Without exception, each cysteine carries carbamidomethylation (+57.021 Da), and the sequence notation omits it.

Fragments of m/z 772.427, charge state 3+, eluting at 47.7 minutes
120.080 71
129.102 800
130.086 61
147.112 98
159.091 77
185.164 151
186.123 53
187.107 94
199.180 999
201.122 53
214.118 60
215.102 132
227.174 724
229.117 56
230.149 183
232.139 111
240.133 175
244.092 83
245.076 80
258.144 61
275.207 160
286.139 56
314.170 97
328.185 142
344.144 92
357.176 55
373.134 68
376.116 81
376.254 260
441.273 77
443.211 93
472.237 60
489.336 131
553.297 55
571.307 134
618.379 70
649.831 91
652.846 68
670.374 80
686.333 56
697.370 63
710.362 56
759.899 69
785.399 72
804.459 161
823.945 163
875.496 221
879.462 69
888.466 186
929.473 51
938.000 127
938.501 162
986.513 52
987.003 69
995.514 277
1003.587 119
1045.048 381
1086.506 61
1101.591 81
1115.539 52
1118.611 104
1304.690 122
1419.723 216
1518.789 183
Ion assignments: {"147.11": "y(1) +K", "275.21": "y(2) +K", "376.25": "y(3) +T", "489.34": "y(4) +I", "618.38": "y(5) +E", "804.46": "y(6) +W", "875.50": "y(7) +A", "1003.59": "y(8) +K", "1118.61": "y(9) +D", "1304.69": "y(10) +W", "652.85": "y(10)^2", "1419.72": "y(11) +D", "710.36": "y(11)^2", "1518.79": "y(12) +V", "759.90": "y(12)^2", "823.95": "y(13)^2 +K", "888.47": "y(14)^2 +E", "938.00": "y(15)^2 +V", "995.51": "y(16)^2 +D", "1045.05": "y(17)^2 +V", "1101.59": "y(18)^2 +L", "227.17": "b(2) +IL", "441.27": "b(4) +VD", "129.10": "y(1)-H2O", "130.09": "y(1)-NH3", "879.46": "y(14)-H2O^2", "986.51": "y(16)-H2O^2", "987.00": "y(16)-NH3^2", "199.18": "a(2)", "187.11": "int(VD-CO)", "201.12": "int(VE-CO)", "215.10": "int(VD)", "229.12": "int(VE)", "230.15": "int(TK)", "240.13": "int(EK-H2O)", "258.14": "int(EK)", "314.17": "int(VDV)", "328.19": "int(LVD)", "344.14": "int(DVE)", "443.21": "int(VDVE)", "472.24": "int(DVEK)", "159.09": "imm. W", "938.50": "y(15)^2+i"}
Ranking:
1) ILVDVEKVDWDKAWEITKK	99%
Protein match: Glycogen phosphorylase, brain form (PYGB, P11216); Position in protein: 353-371; Stretches of unproven order: none

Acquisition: The sample was taken from Homo sapiens. Recorded for this sample: clinical group: histologically normal; time: fetal; material: heart; extract: basic reversed-phase peptide fractionation; method: basic reversed-phase fractionation, LTQ Orbitrap Elite; fraction: 17. The peptides come from proteins digested with trypsin. Fragmentation was carried out by HCD.